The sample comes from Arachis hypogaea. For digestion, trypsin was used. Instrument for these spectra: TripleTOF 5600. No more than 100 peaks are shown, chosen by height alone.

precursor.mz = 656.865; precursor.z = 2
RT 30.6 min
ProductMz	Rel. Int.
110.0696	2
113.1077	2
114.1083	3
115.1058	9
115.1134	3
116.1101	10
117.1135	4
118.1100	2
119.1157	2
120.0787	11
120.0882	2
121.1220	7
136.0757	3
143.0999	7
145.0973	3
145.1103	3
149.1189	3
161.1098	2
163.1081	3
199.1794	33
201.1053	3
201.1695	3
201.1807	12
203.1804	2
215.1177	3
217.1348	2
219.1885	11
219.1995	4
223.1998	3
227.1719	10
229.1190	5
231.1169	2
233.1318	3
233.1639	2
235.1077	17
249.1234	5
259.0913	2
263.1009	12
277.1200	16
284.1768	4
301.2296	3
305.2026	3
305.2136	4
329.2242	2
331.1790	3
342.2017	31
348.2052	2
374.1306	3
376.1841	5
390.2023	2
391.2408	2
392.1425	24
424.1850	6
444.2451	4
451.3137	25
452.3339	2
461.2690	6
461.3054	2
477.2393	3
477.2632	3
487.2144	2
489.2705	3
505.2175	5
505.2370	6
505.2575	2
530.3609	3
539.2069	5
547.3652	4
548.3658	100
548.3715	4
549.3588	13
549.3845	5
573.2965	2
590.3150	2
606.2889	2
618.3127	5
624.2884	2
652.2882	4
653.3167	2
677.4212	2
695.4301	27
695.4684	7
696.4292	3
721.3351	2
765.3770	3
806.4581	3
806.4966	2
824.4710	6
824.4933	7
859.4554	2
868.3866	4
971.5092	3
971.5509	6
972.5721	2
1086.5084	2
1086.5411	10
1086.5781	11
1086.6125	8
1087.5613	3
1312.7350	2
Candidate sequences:
* IIDFEFPK[iTRAQ8plex] | 99%
Modifications: an iTRAQ 8-plex tag on K8
Explained intensity: 61%
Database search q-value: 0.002
Precursor neutral mass: 1311.715 Da
Residues whose order the peaks leave open: none
Explained peaks: 451.3137 [y1] | 548.3658 [y2] | 695.4301 [y3] | 824.4710 [y4] | 971.5509 [y5] | 1086.5781 [y6] | 227.1719 [b2] | 342.2017 [b3] | 489.2705 [b4] | 618.3127 [b5] | 765.3770 [b6] | 530.3609 [y2-H2O] | 677.4212 [y3-H2O] | 806.4581 [y4-H2O] | 477.2632 [y5-H2O++] | 199.1794 [a2] | 590.3150 [a5] | 1312.7350 [p] | 229.1190 [internal ID] | 235.1077 [internal DF-CO] | 263.1009 [internal DF] | 374.1306 [internal DFE-H2O] | 376.1841 [internal IDF] | 392.1425 [internal DFE] | 424.1850 [internal FEF] | 539.2069 [internal DFEF] | 113.1077 [tag reporter] | 114.1083 [tag reporter] | 115.1058 [tag reporter] | 115.1134 [tag reporter] | 116.1101 [tag reporter] | 117.1135 [tag reporter] | 118.1100 [tag reporter] | 119.1157 [tag reporter] | 121.1220 [tag reporter] | 696.4292 [y3 isotope]